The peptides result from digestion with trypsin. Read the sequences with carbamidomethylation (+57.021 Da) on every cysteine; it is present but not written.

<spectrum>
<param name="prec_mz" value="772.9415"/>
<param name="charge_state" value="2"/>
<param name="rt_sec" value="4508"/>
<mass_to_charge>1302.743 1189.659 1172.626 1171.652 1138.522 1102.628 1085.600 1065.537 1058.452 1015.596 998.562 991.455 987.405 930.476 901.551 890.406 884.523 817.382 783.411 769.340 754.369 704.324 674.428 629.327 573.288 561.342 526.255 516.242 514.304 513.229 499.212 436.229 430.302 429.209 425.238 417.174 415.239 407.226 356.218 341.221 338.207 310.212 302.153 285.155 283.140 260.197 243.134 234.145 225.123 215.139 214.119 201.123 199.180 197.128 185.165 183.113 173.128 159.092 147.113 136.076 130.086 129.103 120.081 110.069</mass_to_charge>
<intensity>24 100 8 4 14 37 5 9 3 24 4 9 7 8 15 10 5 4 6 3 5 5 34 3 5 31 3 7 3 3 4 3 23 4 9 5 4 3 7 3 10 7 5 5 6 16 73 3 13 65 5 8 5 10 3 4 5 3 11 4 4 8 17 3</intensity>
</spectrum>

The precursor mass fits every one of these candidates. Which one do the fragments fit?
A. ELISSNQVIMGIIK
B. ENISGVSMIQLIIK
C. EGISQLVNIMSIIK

A, i.e. ELISSNQVIMGIIK.

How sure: 0.99
Interpreted peaks: y11 at 1189.659 | b2 at 243.134 | a2 at 215.139 | y10 at 1102.628 | y6 at 674.428 | y5 at 561.342 | y9 at 1015.596 | y12 at 1302.743 | y4 at 430.302 | y2 at 260.197 | y8 at 901.551 | b2-H2O at 225.123 | y1 at 147.113 | b3-H2O at 338.207 | b4-H2O at 425.238 | int(IS) at 201.123 | y1-H2O at 129.103 | y11-NH3 at 1172.626 | b3 at 356.218 | int(IMG) at 302.153 | int(IS-CO) at 173.128 | int(SSNQ) at 417.174 | b7-H2O at 754.369 | y8-NH3 at 884.523 | y10-NH3 at 1085.600 | y1-NH3 at 130.086 | int(SNQV) at 429.209 | y11-H2O at 1171.652 | int(IS-H2O) at 183.113 | y9-NH3 at 998.562 | int(IMGI) at 415.239 | int(QVI) at 341.221
Likely also present: LLGHFGSAPGQIFTWMHFNR, 3+, precursor 772.72. Ions: y3 at 436.229 | y4 at 573.288 | y5 at 704.324 | b8 at 783.411 | y6 at 890.406 | y7 at 991.455 | y8 at 1138.522